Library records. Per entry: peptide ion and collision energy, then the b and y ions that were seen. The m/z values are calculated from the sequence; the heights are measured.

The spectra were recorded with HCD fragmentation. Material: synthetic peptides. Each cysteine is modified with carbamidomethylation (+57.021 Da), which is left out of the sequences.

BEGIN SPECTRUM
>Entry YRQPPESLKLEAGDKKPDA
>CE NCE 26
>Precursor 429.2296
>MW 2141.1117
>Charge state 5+
#mz, Height, annotation
224.619, 10, b3^2
225.122, 2, y6^3
273.145, 3, b4^2
279.666, 5, y5^2
302.135, 7, y3
320.172, 18, b2
321.672, 1, b5^2
365.690, 2, y7^2
401.209, 14, y8^2
428.910, 10, y12^3
430.230, 3, y4
448.230, 61, b3
457.921, 29, y13^3
465.730, 4, y9^2
500.935, 18, y14^3
522.272, 10, y10^2
533.286, 100, y15^3
558.325, 3, y5
565.637, 26, y16^3
586.320, 9, y11^2
642.862, 2, y12^2
686.378, 10, y13^2
730.373, 2, y7
750.899, 6, y14^2
799.425, 2, y15^2
801.410, 3, y8
END SPECTRUM

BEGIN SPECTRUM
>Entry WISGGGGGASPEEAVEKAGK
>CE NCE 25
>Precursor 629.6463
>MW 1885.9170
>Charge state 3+
#mz, Height, annotation
300.171, 13, b2
387.203, 2, b3
529.280, 4, y10^2
532.309, 1, y5
572.796, 1, y11^2
665.336, 1, y14^2
693.847, 2, y15^2
702.414, 1, y7
722.357, 4, y16^2
750.868, 11, y17^2
794.384, 100, y18^2
850.926, 7, y19^2
1057.552, 4, y10
1144.584, 2, y11
END SPECTRUM

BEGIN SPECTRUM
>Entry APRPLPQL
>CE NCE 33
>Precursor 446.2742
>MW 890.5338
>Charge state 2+
#mz, Height, annotation
132.102, 11, y1
260.160, 2, y2
268.171, 3, b5^2
316.698, 6, b6^2
325.198, 8, b3
357.213, 7, y3
422.251, 2, b4
535.335, 100, b5
632.388, 1, b6
760.446, 11, b7
END SPECTRUM

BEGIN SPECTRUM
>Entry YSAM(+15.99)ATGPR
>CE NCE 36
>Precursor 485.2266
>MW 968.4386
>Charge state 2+
#mz, Height, annotation
175.119, 9, y1
251.103, 16, b2
272.172, 7, y2
322.140, 5, b3
324.660, 7, y6^2
329.193, 33, y3
360.179, 2, y7^2
430.241, 52, y4
469.175, 3, b4
501.278, 100, y5
648.313, 24, y6
719.350, 26, y7
806.383, 25, y8
END SPECTRUM

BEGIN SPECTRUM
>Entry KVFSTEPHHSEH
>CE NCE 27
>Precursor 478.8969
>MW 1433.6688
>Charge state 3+
#mz, Height, annotation
156.077, 88, y1
228.171, 7, b2
255.109, 6, y4^2
285.119, 2, y2
323.638, 4, y5^2
372.165, 69, y6^2
436.686, 2, y7^2
463.740, 7, b8^2
487.210, 12, y8^2
509.210, 18, y4
530.726, 26, y9^2
604.260, 100, y10^2
640.307, 14, b11^2
646.269, 5, y5
653.794, 59, y11^2
692.361, 12, b6
743.322, 22, y6
1060.444, 6, y9
END SPECTRUM

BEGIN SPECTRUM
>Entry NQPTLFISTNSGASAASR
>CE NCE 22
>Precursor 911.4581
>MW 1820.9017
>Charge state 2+
#mz, Height, annotation
243.109, 19, b2
491.257, 4, y5
554.293, 8, b5
701.362, 12, b6
706.348, 4, y8
790.407, 100, y16^2
814.446, 15, b7
820.391, 8, y9
854.437, 4, y17^2
921.438, 8, y10
1008.470, 35, y11
1121.555, 19, y12
1268.623, 27, y13
1579.807, 23, y16
END SPECTRUM

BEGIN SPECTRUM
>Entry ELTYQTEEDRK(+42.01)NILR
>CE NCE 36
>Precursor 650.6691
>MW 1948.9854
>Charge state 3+
#mz, Height, annotation
175.119, 27, y1
243.134, 11, b2
288.203, 7, y2
421.272, 40, y6^2
478.785, 16, y7^2
515.330, 3, y4
543.307, 19, y8^2
607.828, 16, y9^2
658.352, 96, y10^2
685.436, 8, y5
722.381, 75, y11^2
803.913, 76, y12^2
854.437, 100, y13^2
910.979, 4, y14^2
END SPECTRUM

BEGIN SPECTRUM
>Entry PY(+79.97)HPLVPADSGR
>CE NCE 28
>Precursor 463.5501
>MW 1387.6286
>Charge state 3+
#mz, Height, annotation
175.119, 3, y1
288.104, 2, b4^2
301.648, 49, y6^2
319.172, 21, y3
344.646, 19, b5^2
351.182, 2, y7^2
394.181, 4, b6^2
434.199, 14, y4
478.149, 37, b3
505.237, 21, y5
575.201, 4, b4
602.289, 100, y6
688.285, 34, b5
701.358, 9, y7
787.354, 13, b6
END SPECTRUM

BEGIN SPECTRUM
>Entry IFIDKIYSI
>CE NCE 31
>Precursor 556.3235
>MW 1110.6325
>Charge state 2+
#mz, Height, annotation
132.102, 21, y1
219.134, 39, y2
261.160, 95, b2
374.244, 4, b3
382.197, 8, y3
489.271, 5, b4
495.281, 3, y4
499.781, 2, y8^2
617.366, 43, b5
623.376, 17, y5
730.450, 14, b6
738.403, 60, y6
851.487, 100, y7
893.513, 11, b7
980.545, 9, b8
998.556, 35, y8
END SPECTRUM

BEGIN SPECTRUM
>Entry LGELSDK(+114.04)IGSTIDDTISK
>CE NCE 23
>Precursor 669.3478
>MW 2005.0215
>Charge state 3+
#mz, Height, annotation
147.113, 5, y1
171.113, 30, b2
234.145, 12, y2
300.155, 56, b3
347.229, 3, y3
396.211, 10, y7^2
413.239, 35, b4
429.222, 9, b7^2
446.735, 14, y8^2
448.277, 8, y4
485.764, 14, b8^2
490.251, 8, y9^2
500.271, 20, b5
514.275, 9, b9^2
518.761, 4, y10^2
557.791, 13, b10^2
563.304, 14, y5
575.304, 7, y11^2
608.314, 13, b11^2
615.298, 15, b6
664.856, 8, b12^2
678.330, 94, y6
696.372, 12, y12^2
722.370, 6, b13^2
753.886, 28, y13^2
779.883, 6, b14^2
791.415, 70, y7
797.402, 77, y14^2
830.407, 5, b15^2
853.944, 55, y15^2
857.436, 39, b7
892.462, 39, y8
918.465, 28, y16^2
946.976, 78, y17^2
970.520, 26, b8
979.494, 33, y9
1027.542, 14, b9
1036.516, 100, y10
1114.574, 8, b10
1149.600, 9, y11
1215.622, 5, b11
END SPECTRUM

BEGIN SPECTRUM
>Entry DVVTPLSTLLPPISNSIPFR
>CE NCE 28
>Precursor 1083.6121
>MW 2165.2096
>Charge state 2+
#mz, Height, annotation
175.119, 4, y1
215.103, 4, b2
314.171, 5, b3
415.219, 6, b4
419.240, 7, y3
564.314, 3, y10^2
619.356, 1, y5
712.388, 4, b7
813.435, 3, b8
820.431, 3, y7
926.519, 5, b9
1030.568, 3, y9
1039.603, 6, b10
1127.621, 100, y10
1240.705, 17, y11
1353.789, 6, y12
1454.837, 5, y13
1541.869, 4, y14
1752.005, 2, y16
END SPECTRUM

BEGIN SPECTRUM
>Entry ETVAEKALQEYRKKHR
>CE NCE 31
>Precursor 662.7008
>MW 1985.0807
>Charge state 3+
#mz, Height, annotation
175.119, 33, y1
231.098, 28, b2
330.166, 11, b3
401.203, 8, b4
444.270, 36, y6^2
508.791, 3, y7^2
568.368, 3, y4
572.820, 11, y8^2
629.362, 25, y9^2
664.881, 72, y10^2
728.928, 64, y11^2
793.450, 58, y12^2
828.968, 100, y13^2
878.502, 39, y14^2
929.026, 3, y15^2
END SPECTRUM

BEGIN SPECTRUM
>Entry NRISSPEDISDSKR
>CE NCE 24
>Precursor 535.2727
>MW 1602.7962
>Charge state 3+
#mz, Height, annotation
175.119, 5, y1
195.627, 6, y3^2
253.140, 3, y4^2
271.151, 3, b2
296.656, 21, y5^2
303.214, 2, y2
328.180, 12, b6^2
353.198, 42, y6^2
384.235, 4, b3
390.246, 8, y3
392.701, 9, b7^2
410.712, 26, y7^2
450.215, 43, b8^2
471.267, 9, b4
505.273, 22, y4
506.757, 13, b9^2
523.759, 33, y9^2
550.273, 10, b10^2
558.299, 51, b5
567.275, 4, y10^2
592.305, 100, y5
607.786, 1, b11^2
610.791, 2, y11^2
667.333, 2, y12^2
705.389, 15, y6
784.395, 15, b7
820.416, 24, y7
899.422, 53, b8
949.458, 6, y8
1012.506, 6, b9
END SPECTRUM

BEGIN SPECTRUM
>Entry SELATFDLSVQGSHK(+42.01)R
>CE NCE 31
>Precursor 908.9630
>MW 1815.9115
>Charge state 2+
#mz, Height, annotation
175.119, 19, y1
217.082, 90, b2
330.166, 84, b3
345.224, 17, y2
401.203, 28, b4
482.283, 17, y3
502.251, 10, b5
527.294, 6, y9^2
569.315, 11, y4
626.337, 65, y5
658.341, 5, y11^2
708.865, 15, y12^2
744.384, 15, y13^2
754.395, 69, y6
764.346, 6, b7
800.926, 12, y14^2
853.464, 49, y7
940.496, 100, y8
1053.580, 57, y9
1168.607, 84, y10
1315.675, 67, y11
1416.723, 53, y12
1487.760, 24, y13
END SPECTRUM